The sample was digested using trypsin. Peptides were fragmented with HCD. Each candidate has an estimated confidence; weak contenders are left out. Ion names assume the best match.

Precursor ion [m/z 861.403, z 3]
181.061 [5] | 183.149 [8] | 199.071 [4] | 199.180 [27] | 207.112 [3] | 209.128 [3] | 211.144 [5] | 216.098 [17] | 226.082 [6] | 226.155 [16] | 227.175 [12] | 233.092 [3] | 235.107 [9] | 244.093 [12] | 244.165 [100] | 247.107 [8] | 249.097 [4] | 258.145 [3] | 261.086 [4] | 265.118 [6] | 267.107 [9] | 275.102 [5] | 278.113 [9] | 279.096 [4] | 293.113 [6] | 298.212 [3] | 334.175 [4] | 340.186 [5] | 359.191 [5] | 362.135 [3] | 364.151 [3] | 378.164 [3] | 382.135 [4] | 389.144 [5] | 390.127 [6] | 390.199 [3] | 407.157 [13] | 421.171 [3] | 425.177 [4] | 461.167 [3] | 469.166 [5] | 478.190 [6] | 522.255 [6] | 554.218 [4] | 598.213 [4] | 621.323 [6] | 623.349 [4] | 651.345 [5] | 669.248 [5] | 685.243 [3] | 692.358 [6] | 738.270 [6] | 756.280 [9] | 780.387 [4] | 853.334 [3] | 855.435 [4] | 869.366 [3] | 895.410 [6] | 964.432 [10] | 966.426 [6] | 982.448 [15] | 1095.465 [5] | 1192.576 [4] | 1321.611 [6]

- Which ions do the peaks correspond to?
  244.165 is y2+ | 199.180 is a2+ | 216.098 is int(NE-CO) | 226.155 is y2-H2O+ | 982.448 is b9+ | 407.157 is int(EYN) | 227.175 is b2+ | 244.093 is int(NE) | 964.432 is b9-H2O+ | 235.107 is int(YA) | 267.107 is int(EH) | 278.113 is int(YN) | 183.149 is int(PL-CO) | 621.323 is y5+ | 895.410 is b8+ | 1321.611 is b12+ | 692.358 is y6+ | 265.118 is int(EY-CO) | 226.082 is int(NE-H2O) | 966.426 is y16++ | 522.255 is y4+ | 293.113 is int(EY) | 478.190 is int(NEYA) | 340.186 is int(PLE) | 211.144 is int(PL) | 359.191 is y3+ | 651.345 is b6+ | 469.166 is int(HEDS) | 275.102 is int(EY-H2O) | 389.144 is int(EYN-H2O) | 425.177 is int(ASEH) | 623.349 is a6+ | 249.097 is int(EH-H2O) | 382.135 is int(HED) | 780.387 is b7+ | 1192.576 is b11+ | 279.096 is int(YD) | 334.175 is int(YAV) | 364.151 is int(EYA) | 207.112 is int(YA-CO) | 378.164 is int(VYD) | 298.212 is b3+

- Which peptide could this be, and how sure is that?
  - IIASEHEDSPLEYNEYAVYDPK (99%)